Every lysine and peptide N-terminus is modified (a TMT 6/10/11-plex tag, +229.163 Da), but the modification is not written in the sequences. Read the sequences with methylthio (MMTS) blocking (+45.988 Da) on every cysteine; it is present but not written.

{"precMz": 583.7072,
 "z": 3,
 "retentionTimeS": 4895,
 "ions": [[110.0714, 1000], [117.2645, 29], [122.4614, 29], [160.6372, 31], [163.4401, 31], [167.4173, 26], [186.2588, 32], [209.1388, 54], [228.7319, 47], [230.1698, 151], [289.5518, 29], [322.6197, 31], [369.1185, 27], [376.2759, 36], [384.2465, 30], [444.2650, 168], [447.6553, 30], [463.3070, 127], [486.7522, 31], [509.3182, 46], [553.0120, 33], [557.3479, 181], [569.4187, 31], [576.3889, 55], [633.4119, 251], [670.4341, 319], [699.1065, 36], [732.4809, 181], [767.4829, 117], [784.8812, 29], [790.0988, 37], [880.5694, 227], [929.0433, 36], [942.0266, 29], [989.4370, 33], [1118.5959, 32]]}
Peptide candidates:
1) VDLLPLHVGLSK (0.99)
Chemical formula: C76[13C]8H143N17[15N]2O20 | Calculated mass: 1748.0966 Da | Mass error: +1.8 ppm | Intensity explained: 79% | Bonds covered: 10 of 11 | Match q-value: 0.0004 | Protein: Protein-glutamine gamma-glutamyltransferase 2 (TGM2, A0A5F9DRZ3) | Residues: 804-815 | Precursor neutral mass: 1748.100 Da
Labelled peaks:
- 376.2759: y1
- 463.3070: y2
- 576.3889: y3
- 633.4119: y4
- 732.4809: y5
- 444.2650: b2
- 557.3479: b3
- 670.4341: b4
- 767.4829: b5
- 880.5694: b6
- 509.3182: b7++
- 110.0714: H immonium
- 230.1698: tag ion

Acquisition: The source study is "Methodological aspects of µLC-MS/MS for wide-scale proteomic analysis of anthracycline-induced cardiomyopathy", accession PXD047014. The sample originates from Oryctolagus cuniculus. Sample conditions: strain: New Zealand White; material: left ventricular myocardium; tmt channels: daunorubicin-treated and saline control, 3 animals each. The proteins underwent trypsin digestion. Peptides were fragmented with HCD and the spectra were recorded on Q Exactive.